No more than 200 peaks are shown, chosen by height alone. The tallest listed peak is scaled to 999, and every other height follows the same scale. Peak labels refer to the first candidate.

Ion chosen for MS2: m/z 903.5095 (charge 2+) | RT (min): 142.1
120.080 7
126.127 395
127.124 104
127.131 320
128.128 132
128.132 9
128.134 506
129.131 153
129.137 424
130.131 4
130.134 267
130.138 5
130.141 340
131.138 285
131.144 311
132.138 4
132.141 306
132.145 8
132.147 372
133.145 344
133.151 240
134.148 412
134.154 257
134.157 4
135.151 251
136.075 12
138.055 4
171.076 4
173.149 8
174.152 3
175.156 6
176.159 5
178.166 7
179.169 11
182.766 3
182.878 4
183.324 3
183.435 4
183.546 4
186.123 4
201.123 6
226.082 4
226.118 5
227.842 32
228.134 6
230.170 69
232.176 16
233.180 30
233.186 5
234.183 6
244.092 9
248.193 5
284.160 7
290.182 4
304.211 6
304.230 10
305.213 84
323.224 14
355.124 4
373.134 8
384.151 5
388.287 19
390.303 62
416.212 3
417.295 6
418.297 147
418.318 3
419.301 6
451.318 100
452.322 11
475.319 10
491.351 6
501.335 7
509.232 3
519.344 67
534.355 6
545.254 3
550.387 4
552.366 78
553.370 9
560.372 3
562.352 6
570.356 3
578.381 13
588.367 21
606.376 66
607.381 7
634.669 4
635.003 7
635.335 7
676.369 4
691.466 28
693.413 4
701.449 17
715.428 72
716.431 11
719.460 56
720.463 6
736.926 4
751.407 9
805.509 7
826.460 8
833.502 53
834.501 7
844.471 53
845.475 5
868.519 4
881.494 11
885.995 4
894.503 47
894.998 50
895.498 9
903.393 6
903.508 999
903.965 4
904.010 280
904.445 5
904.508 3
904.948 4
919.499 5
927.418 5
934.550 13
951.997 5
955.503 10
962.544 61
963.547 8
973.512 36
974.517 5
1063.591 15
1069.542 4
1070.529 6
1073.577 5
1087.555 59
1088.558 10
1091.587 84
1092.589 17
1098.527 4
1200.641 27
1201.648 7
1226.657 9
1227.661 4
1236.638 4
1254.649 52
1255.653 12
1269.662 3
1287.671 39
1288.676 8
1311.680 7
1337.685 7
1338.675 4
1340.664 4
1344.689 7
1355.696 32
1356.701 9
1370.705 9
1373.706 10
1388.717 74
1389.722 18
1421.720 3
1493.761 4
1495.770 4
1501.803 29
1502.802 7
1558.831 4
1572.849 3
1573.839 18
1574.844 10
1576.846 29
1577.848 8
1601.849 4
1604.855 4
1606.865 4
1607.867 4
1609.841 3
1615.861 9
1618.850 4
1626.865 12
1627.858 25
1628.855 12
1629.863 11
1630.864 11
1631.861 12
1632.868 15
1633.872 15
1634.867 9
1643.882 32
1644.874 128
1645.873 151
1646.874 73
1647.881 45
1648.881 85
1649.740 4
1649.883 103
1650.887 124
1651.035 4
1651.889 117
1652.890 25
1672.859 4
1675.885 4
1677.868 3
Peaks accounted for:
- 126.127: tag reporter
- 127.124: tag reporter
- 127.131: tag reporter
- 128.128: tag reporter
- 128.132: tag reporter
- 128.134: tag reporter
- 129.131: tag reporter
- 129.137: tag reporter
- 130.131: tag reporter
- 130.134: tag reporter
- 130.138: tag reporter
- 130.141: tag reporter
- 131.138: tag reporter
- 131.144: tag reporter
- 132.138: tag reporter
- 132.141: tag reporter
- 132.145: tag reporter
- 132.147: tag reporter
- 133.145: tag reporter
- 133.151: tag reporter
- 134.148: tag reporter
- 134.154: tag reporter
- 134.157: tag reporter
- 135.151: tag reporter
- 136.075: imm. Y
- 201.123: int. SL
- 226.082: int. NE-H2O
- 228.134: int. LN
- 244.092: int. NE
- 305.213: cleaved tag
- 355.124: int. NEE-H2O
- 373.134: int. NEE
- 390.303: a1
- 416.212: int. TSLN
- 418.297: b1
- 419.301: b1 iso1
- 451.318: y1
- 452.322: y1 iso1
- 491.351: a2
- 501.335: b2-H2O
- 519.344: b2
- 534.355: y2-H2O
- 552.366: y2
- 553.370: y2 iso1
- 578.381: a3
- 588.367: b3-H2O
- 606.376: b3
- 607.381: b3 iso1
- 635.335: y8-H2O(2+)
- 691.466: a4
- 701.449: b4-H2O
- 715.428: y3
- 716.431: y3 iso1
- 719.460: b4
- 720.463: b4 iso1
- 805.509: a5
- 826.460: y4-H2O
- 833.502: b5
- 834.501: b5 iso1
- 844.471: y4
- 845.475: y4 iso1
- 894.503: parent-H2O(2+)
- 894.998: parent-H2O(2+) iso1
- 895.498: parent-H2O(2+) iso2
- 903.508: parent(2+)
- 904.010: parent(2+) iso1
- 904.508: parent(2+) iso2
- 934.550: a6
- 955.503: y5-H2O
- 962.544: b6
- 963.547: b6 iso1
- 973.512: y5
- 974.517: y5 iso1
- 1063.591: a7
- 1069.542: y6-H2O
- 1070.529: y6-NH3
- 1073.577: b7-H2O
- 1087.555: y6
- 1088.558: y6 iso1
- 1091.587: b7
- 1092.589: b7 iso1
- 1200.641: y7
- 1201.648: y7 iso1
- 1226.657: a8
- 1227.661: a8 iso1
- 1236.638: b8-H2O
- 1254.649: b8
- 1255.653: b8 iso1
- 1269.662: y8-H2O
- 1287.671: y8
- 1288.676: y8 iso1
- 1337.685: b9-H2O
- 1355.696: b9
- 1356.701: b9 iso1
- 1370.705: y9-H2O
- 1388.717: y9
- 1389.722: y9 iso1
Match: [TMTpro]-LTSLNEEYTK[TMTpro] (very strong, 99%)
Formula: C68[13C]14H134N14[15N]4O26; Matched intensity: 84%; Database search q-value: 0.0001; Precursor neutral mass: 1805.004 Da; Order taken from the database: none

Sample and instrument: Origin (species): Homo sapiens. The peptides result from digestion with trypsin. The spectra were recorded with HCD fragmentation.